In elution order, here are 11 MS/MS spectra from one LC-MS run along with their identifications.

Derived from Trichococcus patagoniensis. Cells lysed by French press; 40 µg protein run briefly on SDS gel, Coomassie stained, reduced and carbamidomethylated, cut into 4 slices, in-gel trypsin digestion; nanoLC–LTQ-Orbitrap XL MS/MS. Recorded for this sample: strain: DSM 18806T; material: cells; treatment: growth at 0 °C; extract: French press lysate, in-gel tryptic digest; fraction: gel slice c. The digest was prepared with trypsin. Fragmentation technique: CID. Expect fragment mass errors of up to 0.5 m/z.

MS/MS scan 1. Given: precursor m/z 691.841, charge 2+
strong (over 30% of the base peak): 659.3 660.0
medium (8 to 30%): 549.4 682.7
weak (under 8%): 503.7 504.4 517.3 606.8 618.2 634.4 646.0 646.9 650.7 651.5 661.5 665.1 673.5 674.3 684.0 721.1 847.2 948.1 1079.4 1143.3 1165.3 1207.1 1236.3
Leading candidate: AVDYLRENGM[Oxidation]AK, probability 0.90
Formula: C58H95N17O20S
Calculated monoisotopic mass: 1381.6660 Da
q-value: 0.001
Peak assignments:
549.4	y9++
682.7	precursor-H2O++

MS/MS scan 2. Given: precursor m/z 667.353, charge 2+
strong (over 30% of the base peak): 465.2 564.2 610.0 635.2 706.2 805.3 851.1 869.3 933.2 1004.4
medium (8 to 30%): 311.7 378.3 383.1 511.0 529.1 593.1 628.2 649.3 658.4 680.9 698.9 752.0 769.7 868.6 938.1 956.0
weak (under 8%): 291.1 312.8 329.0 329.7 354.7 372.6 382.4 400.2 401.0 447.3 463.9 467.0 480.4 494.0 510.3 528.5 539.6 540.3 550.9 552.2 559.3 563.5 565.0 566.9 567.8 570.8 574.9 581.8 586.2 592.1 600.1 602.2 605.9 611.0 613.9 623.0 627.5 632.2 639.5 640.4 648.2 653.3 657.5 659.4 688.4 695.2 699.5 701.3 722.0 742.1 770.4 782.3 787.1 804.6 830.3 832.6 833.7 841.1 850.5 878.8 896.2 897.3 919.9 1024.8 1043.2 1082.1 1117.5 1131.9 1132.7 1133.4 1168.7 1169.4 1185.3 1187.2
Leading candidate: ESIAQVAAVSSGSK, probability 0.99
Formula: C55H96N16O22
Calculated monoisotopic mass: 1332.6885 Da
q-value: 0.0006
Peak assignments:
291.1	y3
378.3	y4
383.1	b4-H2O
401.0	b4
465.2	y5
511.0	b5-H2O
529.1	b5
564.2	y6
565.0	y6 isotope
600.1	a6
610.0	b6-H2O
611.0	b6-H2O isotope
628.2	b6
635.2	y7
658.4	precursor-H2O++
706.2	y8
770.4	b8
805.3	y9
869.3	b9
933.2	y10
1004.4	y11
1117.5	y12

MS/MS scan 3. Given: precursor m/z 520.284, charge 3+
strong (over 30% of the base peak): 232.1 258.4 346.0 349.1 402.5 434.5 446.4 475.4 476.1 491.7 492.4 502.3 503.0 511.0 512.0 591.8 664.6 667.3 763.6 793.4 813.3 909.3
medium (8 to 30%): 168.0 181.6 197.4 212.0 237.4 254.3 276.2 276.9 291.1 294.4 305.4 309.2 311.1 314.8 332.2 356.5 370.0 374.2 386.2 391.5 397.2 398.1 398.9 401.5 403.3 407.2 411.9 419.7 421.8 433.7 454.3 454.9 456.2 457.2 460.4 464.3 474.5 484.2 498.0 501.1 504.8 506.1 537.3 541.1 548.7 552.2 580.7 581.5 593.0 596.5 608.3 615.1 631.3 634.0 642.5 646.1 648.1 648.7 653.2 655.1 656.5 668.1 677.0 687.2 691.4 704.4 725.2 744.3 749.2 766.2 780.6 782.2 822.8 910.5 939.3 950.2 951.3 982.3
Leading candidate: GKPLSIAVSEDMVGR, probability 0.85
Formula: C66H115N19O22S
Calculated monoisotopic mass: 1557.8185 Da
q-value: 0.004
Peak assignments:
168.0	b2-H2O
232.1	y2
397.2	y7++
446.4	y8++
491.7	b10++
615.1	b12++
664.6	b13++
667.3	b7
793.4	y7

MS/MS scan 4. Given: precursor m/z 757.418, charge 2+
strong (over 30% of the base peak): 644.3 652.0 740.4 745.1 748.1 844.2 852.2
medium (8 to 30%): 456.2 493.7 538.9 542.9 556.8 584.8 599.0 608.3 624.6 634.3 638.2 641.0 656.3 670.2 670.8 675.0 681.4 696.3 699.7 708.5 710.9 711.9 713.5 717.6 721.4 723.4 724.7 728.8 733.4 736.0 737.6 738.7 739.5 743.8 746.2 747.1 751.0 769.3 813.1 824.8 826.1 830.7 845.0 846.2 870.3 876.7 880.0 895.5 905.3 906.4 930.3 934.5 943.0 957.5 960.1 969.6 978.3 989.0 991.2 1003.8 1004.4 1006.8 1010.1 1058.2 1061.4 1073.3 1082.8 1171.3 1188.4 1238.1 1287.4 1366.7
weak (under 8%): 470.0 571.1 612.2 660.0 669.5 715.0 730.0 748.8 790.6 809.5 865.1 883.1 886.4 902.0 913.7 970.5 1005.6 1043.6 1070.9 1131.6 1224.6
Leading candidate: TGIALTLVTPNEER, probability 0.90
Formula: C65H112N18O23
Calculated monoisotopic mass: 1512.8148 Da
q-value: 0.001
Peak assignments:
456.2	b5
644.3	y5
670.2	b7
745.1	y6
746.2	y6 isotope
748.1	precursor-H2O++
769.3	b8
844.2	y7
852.2	b9-H2O
870.3	b9
1058.2	y9
1171.3	y10
1224.6	y11-H2O

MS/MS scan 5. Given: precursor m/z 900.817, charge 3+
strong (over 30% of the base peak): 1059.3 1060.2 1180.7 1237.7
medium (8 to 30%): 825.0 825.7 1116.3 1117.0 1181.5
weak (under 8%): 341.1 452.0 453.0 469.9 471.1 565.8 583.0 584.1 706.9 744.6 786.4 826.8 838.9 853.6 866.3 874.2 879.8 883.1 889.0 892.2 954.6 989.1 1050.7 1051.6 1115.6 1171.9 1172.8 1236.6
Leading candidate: NIIEIPLSDAEQEKMDLSANTLKK, probability 0.90
Formula: C116H198N30O41S
Calculated monoisotopic mass: 2699.4051 Da
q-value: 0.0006
Peak assignments:
341.1	b3
469.9	b4
471.1	b4 isotope
583.0	b5
584.1	b5 isotope
825.0	y22+++
1059.3	y19++
1116.3	y20++
1180.7	y21++

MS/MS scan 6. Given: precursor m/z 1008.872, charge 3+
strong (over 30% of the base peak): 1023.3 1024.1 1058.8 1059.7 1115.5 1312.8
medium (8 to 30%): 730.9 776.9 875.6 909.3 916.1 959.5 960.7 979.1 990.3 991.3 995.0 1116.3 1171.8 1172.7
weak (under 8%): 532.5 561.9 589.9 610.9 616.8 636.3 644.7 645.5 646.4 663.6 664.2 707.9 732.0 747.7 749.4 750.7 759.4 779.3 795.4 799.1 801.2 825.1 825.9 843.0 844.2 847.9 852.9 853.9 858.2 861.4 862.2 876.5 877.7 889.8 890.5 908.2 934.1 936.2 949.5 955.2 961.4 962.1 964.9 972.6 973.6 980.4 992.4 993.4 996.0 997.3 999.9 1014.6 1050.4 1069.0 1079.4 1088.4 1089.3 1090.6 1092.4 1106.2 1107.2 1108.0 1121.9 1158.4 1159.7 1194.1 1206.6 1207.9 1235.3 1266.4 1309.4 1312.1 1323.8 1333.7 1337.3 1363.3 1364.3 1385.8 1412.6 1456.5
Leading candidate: ISVTPIALIAGASDDTDYVAYAKTLDAAAK, probability 0.99
Formula: C135H218N32O46
Calculated monoisotopic mass: 3023.5703 Da
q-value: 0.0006
Peak assignments:
875.6	y26+++
909.3	y27+++
916.1	y17++
959.5	y18++
995.0	y19++
1023.3	y20++
1058.8	y21++
1115.5	y22++
1312.8	y26++

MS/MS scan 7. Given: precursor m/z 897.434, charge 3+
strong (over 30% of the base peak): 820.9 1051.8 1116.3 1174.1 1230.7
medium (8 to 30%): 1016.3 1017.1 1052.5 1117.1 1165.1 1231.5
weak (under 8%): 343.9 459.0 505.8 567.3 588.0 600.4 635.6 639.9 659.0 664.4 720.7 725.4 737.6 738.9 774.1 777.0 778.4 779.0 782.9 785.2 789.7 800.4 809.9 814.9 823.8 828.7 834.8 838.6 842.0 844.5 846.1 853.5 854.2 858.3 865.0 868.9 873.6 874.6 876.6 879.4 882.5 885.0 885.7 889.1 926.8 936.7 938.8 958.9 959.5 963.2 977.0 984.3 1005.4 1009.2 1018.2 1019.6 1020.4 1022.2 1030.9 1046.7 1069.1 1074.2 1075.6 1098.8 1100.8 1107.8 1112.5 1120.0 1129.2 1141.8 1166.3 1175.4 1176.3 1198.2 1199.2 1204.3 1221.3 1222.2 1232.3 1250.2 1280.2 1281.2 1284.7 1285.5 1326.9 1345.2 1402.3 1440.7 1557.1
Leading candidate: MVIDEADM[Oxidation]TLDLGFLHDVDQIAGR, probability 0.99
Formula: C115H184N30O40S2
Calculated monoisotopic mass: 2689.2728 Da
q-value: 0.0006
Peak assignments:
664.4	y12++
820.9	y22+++
873.6	y8
1016.3	b18++ or y18++
1051.8	y19++
1116.3	y20++
1165.1	y21-H2O++
1174.1	y21++
1230.7	y22++
1280.2	y23++
1440.7	y13

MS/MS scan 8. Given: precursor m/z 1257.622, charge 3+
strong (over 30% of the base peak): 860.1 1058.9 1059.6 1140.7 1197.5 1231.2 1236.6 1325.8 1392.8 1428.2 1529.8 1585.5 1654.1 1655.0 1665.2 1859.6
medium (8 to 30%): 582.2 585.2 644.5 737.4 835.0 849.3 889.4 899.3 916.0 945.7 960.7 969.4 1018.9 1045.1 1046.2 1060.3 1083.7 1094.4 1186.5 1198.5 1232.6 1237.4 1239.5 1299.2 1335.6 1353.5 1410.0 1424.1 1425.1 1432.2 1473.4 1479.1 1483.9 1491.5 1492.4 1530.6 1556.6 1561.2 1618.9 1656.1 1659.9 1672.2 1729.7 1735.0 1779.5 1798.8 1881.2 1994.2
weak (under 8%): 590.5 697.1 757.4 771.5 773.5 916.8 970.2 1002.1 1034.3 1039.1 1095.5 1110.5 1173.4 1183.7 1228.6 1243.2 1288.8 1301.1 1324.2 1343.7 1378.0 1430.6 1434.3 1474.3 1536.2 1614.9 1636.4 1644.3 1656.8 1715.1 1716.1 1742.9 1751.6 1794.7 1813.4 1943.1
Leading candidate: VITETGLTTADEM[Oxidation]LYPENLDFVDDLVSYHAVGAR, probability 0.99
Formula: C166H256N40O58S
Calculated monoisotopic mass: 3769.8033 Da
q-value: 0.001
Peak assignments:
860.1	y8
945.7	y17++
969.4	b10-H2O
1058.9	y19++
1140.7	y20++
1197.5	y21++
1231.2	b12
1392.8	y24++
1428.2	y25++
1473.4	b14-H2O
1474.3	b14-H2O isotope
1479.1	y26++
1491.5	b14
1492.4	b14 isotope
1585.5	y28++
1636.4	b15-H2O
1665.2	y30++
1729.7	y31++
1735.0	b31++
1751.6	b16
1779.5	y32++
1798.8	b33++

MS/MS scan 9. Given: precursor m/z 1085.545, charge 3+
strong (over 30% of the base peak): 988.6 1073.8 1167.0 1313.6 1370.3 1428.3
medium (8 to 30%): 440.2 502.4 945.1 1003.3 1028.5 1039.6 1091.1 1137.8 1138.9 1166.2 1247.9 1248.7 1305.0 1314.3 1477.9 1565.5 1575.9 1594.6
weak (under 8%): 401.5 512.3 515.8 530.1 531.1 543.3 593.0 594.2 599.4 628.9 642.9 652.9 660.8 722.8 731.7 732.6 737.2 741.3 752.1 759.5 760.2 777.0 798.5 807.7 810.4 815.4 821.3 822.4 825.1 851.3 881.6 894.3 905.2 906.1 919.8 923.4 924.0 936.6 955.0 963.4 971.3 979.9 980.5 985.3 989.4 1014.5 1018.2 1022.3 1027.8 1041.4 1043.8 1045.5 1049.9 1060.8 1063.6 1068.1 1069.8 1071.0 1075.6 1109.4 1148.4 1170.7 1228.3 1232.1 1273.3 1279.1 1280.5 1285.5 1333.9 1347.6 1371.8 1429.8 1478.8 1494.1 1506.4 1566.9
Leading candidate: TAEVDIMYGEGISQVGEIIDMASEKDIVNK, probability 0.90
Formula: C139H228N34O51S2
Calculated monoisotopic mass: 3253.5734 Da
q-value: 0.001
Peak assignments:
502.4	y9++
760.2	b7
905.2	b8-H2O
906.1	b8-H2O isotope
923.4	b8
945.1	y17++
988.6	y18++
1003.3	y9
1073.8	y20++
1091.1	b10-H2O
1109.4	b10
1137.8	y21++
1166.2	b11
1167.0	y22++
1247.9	y23++
1305.0	y24-NH3++ or y24-H2O++
1313.6	y24++
1333.9	b25++
1370.3	y25++

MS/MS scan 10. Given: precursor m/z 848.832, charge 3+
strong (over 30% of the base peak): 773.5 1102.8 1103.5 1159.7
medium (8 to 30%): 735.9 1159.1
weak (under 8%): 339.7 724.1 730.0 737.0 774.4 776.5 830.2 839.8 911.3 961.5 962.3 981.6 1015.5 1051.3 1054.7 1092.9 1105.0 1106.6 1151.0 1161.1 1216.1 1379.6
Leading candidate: IILPDATTLLNYQLNRFANIIK, probability 0.90
Formula: C118H194N30O32
Calculated monoisotopic mass: 2543.4475 Da
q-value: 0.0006
Peak assignments:
735.9	y19+++
773.5	y20+++
1102.8	y19++
1159.7	y20++
1216.1	y21++

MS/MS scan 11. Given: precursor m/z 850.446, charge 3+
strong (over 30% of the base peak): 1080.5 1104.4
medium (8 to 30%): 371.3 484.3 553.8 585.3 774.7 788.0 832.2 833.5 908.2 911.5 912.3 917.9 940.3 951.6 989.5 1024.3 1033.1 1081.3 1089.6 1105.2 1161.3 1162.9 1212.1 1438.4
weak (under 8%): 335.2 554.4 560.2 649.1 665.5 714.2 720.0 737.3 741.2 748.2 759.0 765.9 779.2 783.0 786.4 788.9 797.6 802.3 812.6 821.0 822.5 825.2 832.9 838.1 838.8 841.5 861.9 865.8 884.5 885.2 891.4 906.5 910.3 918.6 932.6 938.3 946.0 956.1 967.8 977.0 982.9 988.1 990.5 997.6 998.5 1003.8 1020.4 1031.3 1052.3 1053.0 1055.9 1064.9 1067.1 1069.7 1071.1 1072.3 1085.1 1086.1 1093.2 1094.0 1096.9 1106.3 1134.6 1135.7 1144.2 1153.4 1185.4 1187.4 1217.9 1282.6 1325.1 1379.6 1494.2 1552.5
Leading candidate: DM[Oxidation]GAYPSANAAFLLNLGLETLPVR, probability 0.99
Formula: C114H181N29O35S
Calculated monoisotopic mass: 2548.2996 Da
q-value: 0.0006
Peak assignments:
484.3	y4
553.8	b5
585.3	y5
714.2	y6
833.5	b16++
884.5	y8
906.5	y17++
989.5	y19-H2O++
1024.3	b20-H2O++
1033.1	b20++
1080.5	y20++
1212.1	b12
1438.4	b14
1552.5	b15